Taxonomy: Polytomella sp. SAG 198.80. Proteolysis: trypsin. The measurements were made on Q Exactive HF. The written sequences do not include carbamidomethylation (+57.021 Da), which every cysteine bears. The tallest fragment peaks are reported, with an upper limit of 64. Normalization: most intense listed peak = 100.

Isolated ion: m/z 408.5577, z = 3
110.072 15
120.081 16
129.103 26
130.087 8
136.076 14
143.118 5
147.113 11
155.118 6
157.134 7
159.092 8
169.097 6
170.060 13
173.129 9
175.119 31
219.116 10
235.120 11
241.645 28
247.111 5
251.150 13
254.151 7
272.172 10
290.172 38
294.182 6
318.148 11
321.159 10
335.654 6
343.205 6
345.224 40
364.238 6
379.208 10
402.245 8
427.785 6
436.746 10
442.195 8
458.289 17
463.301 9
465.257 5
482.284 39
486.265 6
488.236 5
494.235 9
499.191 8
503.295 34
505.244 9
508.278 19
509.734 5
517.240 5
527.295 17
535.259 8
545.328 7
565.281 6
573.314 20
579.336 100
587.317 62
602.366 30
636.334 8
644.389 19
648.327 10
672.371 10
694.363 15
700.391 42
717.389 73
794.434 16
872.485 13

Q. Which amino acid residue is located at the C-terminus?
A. That is arginine (R).

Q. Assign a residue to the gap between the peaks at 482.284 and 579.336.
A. Gap: 97.052 | Match: proline (P) | Residue mass: 97.053

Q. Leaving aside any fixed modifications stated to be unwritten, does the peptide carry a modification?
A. Yes, the peptide is modified: oxidation on M1.

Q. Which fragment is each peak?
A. y1 +R = 175.12; y3 +VA = 345.22; y4 +H = 482.28; y4++ = 241.65; y5 +P = 579.34; y5++ = 290.17; y6 +D = 694.36; b2 +M(ox)V = 247.11; b3 +A = 318.15; y4-NH3 = 465.26; b3-CH4SO = 254.15; a2 = 219.12; immonium H = 110.07

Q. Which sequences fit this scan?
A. M(ox)VAIVDPHVAR - 0.99